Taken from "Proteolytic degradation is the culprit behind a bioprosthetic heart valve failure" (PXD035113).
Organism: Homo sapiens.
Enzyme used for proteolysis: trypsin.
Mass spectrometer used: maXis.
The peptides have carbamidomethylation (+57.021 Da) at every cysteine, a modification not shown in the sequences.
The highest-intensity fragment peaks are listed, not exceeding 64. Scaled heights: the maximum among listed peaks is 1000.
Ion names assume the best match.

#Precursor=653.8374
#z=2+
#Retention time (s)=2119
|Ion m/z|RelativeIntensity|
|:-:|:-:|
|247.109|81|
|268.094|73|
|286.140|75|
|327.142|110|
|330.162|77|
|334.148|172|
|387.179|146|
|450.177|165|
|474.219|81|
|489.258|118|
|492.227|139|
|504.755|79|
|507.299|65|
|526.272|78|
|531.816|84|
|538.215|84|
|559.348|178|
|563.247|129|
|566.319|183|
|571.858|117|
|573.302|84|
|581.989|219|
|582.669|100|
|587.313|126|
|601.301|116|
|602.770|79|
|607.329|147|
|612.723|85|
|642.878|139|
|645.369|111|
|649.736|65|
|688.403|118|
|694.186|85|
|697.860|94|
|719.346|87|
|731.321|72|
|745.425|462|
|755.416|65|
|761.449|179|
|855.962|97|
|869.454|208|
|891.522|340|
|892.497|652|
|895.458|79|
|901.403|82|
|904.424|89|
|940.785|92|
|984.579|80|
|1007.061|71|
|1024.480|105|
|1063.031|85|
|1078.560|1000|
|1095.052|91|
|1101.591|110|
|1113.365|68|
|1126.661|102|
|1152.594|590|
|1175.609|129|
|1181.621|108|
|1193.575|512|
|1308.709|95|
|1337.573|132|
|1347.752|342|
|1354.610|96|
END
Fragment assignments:
b3	286.140
y5	559.348
y6	745.425
y7	892.497
y9	1078.560
y10	1193.575
Assignment: LDGEFWLGLEK
ID confidence: 99%
PTMs: none
Theoretical neutral mass: 1305.6605 Da
Precursor mass error: -0.2 ppm
Intensity explained: 29%
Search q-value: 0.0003
Residues the ladder does not order: L7-K11